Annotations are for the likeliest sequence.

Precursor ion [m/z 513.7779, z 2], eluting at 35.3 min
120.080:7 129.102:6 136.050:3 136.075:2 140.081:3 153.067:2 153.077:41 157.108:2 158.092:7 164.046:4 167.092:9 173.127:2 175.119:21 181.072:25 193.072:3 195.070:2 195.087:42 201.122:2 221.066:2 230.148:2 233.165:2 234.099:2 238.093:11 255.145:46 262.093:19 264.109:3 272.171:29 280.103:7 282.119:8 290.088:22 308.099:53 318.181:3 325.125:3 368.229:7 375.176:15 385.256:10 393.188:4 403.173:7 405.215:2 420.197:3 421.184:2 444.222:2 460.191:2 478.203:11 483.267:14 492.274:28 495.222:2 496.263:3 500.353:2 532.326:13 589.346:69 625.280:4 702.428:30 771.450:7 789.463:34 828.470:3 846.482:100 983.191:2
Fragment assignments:
  120.080 immonium F
  153.077 a1
  157.108 y1-H2O
  158.092 y1-NH3
  173.127 internal SL-CO
  175.119 y1
  181.072 b1
  201.122 internal SL
  238.093 b2
  255.145 y2-NH3
  272.171 y2
  318.181 internal LGF
  325.125 b3
  368.229 y3-NH3
  385.256 y3
  405.215 internal SLGF
  420.197 b4-H2O
  532.326 y4
  589.346 y5
  702.428 y6
  771.450 y7-H2O
  789.463 y7
  828.470 y8-H2O
  846.482 y8
Top candidate: (carb)-HGSLGFLPR 0.90
Theoretical neutral mass: 1025.5407 Da; Precursor mass error: +0.6 ppm; Matched intensity: 62%; Bond coverage: 8 of 8; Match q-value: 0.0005; Precursor neutral mass: 1025.541 Da

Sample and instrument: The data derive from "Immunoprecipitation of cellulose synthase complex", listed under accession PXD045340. This one is from Arabidopsis thaliana. The sample: material: seedlings; genotype: expressing LTi6b-GFP; treatment: control bait LTi6b-GFP; time: 10 days old; extract: GFP-Trap immunoprecipitation, on-bead trypsin digest. The peptides result from digestion with trypsin. Recorded with HCD fragmentation (instrument: Q Exactive).